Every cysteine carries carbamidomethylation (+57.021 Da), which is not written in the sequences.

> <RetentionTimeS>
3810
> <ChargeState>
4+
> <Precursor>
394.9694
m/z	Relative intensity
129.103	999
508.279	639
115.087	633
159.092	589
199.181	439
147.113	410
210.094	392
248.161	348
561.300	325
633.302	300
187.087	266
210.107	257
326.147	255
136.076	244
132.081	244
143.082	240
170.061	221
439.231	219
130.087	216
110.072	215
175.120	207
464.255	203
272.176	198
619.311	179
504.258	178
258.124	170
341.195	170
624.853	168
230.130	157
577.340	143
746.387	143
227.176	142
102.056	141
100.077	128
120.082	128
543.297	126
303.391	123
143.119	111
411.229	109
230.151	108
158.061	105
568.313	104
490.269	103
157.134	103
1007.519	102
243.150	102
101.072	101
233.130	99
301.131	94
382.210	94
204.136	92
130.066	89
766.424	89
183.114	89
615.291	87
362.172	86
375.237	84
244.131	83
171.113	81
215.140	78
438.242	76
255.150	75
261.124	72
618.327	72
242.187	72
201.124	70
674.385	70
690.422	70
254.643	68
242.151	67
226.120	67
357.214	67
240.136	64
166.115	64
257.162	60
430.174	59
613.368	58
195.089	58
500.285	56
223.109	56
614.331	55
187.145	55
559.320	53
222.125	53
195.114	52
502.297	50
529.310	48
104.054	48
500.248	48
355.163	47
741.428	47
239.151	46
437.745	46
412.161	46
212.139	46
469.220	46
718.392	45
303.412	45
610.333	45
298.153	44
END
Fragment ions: 147.113 = y1 +K | 248.161 = y2 +T | 411.229 = y3 +Y | 508.279 = y4 +P | 254.643 = y4²⁺ | 1007.519 = y8 | 504.258 = y8²⁺ | 568.313 = y9²⁺ +K | 624.853 = y10²⁺ +L | 143.082 = b2 +AA | 129.103 = y1-H2O | 130.087 = y1-NH3 | 230.151 = y2-H2O | 490.269 = y4-H2O | 618.327 = y5-H2O | 619.311 = y5-NH3 | 437.745 = y7-H2O²⁺ | 115.087 = a2 | 357.214 = int(LKD) | 362.172 = int(PYT) | 500.248 = int(DQKQ) | 500.285 = int(KDQK) | 543.297 = int(WLKD) | 101.072 = immonium Q | 136.076 = immonium Y | 159.092 = immonium W
Leading candidate: AAWLKDQKQPYTK
Conf.: firm, 99%
Modified residues: none | Molecular formula: C73H113N19O20 | Theoretical neutral mass: 1575.8409 Da | Share of listed intensity explained: 41% | Source protein: Short-chain specific acyl-CoA dehydrogenase, mitochondrial (Arc42, Q9VDT1) | Organism: Drosophila melanogaster | Observed mass: 1575.848 Da | Residues the ladder does not order: D6-Q9

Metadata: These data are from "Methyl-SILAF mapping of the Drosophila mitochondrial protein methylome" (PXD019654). Sample from Drosophila melanogaster. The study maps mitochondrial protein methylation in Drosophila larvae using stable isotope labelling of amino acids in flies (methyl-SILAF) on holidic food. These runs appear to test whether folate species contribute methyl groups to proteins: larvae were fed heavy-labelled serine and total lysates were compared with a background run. The protease used was trypsin. Fragmentation: HCD.